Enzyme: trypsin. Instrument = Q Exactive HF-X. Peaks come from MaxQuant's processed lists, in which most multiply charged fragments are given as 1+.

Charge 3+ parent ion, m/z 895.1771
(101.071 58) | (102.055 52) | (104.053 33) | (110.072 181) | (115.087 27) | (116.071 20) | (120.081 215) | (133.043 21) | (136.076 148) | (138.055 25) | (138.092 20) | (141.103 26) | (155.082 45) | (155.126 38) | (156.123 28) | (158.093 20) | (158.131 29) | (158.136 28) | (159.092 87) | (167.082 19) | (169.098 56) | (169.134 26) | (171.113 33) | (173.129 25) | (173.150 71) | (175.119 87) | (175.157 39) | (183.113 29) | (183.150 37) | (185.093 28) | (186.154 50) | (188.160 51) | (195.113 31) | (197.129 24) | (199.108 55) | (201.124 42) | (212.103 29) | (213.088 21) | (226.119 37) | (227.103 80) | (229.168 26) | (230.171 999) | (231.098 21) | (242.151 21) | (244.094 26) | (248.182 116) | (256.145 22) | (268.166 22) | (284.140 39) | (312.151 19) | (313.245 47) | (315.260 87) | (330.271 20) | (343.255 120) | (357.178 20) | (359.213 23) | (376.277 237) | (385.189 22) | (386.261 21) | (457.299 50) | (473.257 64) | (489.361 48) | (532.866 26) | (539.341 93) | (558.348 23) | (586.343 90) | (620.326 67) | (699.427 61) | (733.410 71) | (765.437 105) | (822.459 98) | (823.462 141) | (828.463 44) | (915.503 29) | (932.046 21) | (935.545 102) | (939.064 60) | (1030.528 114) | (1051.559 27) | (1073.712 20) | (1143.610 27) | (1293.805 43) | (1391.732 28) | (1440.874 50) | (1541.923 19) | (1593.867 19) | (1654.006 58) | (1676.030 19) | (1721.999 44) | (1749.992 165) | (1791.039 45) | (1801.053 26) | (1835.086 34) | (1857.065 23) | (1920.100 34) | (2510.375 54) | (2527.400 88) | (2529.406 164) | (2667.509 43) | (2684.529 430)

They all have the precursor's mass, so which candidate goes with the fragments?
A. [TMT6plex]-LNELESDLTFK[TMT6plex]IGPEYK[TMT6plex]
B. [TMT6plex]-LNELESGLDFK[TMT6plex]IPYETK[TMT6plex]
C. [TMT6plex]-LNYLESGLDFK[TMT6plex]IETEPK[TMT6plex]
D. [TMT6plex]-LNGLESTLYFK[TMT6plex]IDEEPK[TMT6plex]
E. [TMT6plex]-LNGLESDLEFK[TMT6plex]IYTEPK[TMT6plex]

A: [TMT6plex]-LNELESDLTFK[TMT6plex]IGPEYK[TMT6plex]. Matching b and y ions: 15 for A, 7 for B, 3 for C, 3 for D and 3 for E.

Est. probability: 0.99
Peak identities:
- 230.171: whole tag
- 376.277: y1
- 120.081: imm F
- 136.076: imm Y
- 343.255: b1
- 1030.528: b7
- 765.437: y4
- 935.545: y6
- 822.459: y5
- 539.341: y2
- 586.343: b3
- 315.260: a1
- 699.427: b4
- 1654.006: y10
- 102.055: imm E
- 457.299: b2
- 828.463: b5
- 915.503: b6
- 1391.732: b10
- 1143.610: b8
- 558.348: a3
- 268.166: internal-IGP
- 357.178: internal-NEL